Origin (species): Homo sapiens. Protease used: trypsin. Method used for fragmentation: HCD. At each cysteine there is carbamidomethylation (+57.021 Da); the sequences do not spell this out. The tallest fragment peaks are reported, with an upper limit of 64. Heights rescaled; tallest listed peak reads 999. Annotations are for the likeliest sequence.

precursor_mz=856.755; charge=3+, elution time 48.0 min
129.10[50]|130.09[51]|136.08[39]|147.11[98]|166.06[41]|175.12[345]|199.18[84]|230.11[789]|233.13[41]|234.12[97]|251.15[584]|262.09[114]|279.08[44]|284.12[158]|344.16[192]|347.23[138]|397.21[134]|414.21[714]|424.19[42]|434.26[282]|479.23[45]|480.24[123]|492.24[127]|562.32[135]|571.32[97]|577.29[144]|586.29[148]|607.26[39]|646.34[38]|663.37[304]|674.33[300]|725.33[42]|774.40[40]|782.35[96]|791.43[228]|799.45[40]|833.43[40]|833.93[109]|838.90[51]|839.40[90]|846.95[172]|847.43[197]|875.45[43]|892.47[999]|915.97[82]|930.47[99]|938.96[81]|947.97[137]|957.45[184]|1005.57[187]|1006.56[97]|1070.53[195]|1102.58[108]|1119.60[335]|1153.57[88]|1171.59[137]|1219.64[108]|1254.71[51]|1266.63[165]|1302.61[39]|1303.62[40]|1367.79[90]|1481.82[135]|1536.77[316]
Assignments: {"147.11": "y1+", "347.23": "y3+", "434.26": "y4+", "562.32": "y5+", "663.37": "y6+", "791.43": "y7+", "892.47": "y8+", "1005.57": "y9+", "1119.60": "y10+", "1266.63": "y11+", "947.97": "y17++", "251.15": "b2+", "414.21": "b3+", "674.33": "b5+", "957.45": "b8+", "479.23": "b8++", "1070.53": "b9+", "1171.59": "b10+", "586.29": "b10++", "1302.61": "b11+", "725.33": "b12++", "782.35": "b13++", "838.90": "b14++", "129.10": "y1-H2O+", "130.09": "y1-NH3+", "646.34": "y6-NH3+", "774.40": "y7-NH3+", "875.45": "y8-NH3+", "1102.58": "y10-NH3+", "915.97": "y17-CH4SO++", "938.96": "y17-H2O++", "1153.57": "b10-H2O+", "577.29": "b10-H2O++", "230.11": "int TQ", "262.09": "int M[Oxidation]N", "279.08": "int MM[Oxidation]", "284.12": "int PGE", "397.21": "int PGEL", "424.19": "int YPY", "136.08": "Imm-Y", "1303.62": "b11+ iso1"}
Suggested sequence: LHYPYPGELTMM[Oxidation]NLTQTQSSLK
Confidence: 0.98
Not ruled out: none
Modified residues: oxidation on M12
Chemical formula: C113H178N28O36S2
Matched intensity: 74%
Cleavages seen: 16 of 21
Stretches of unproven order: L1-H2, P4-Y5, P6-E8, S20-L21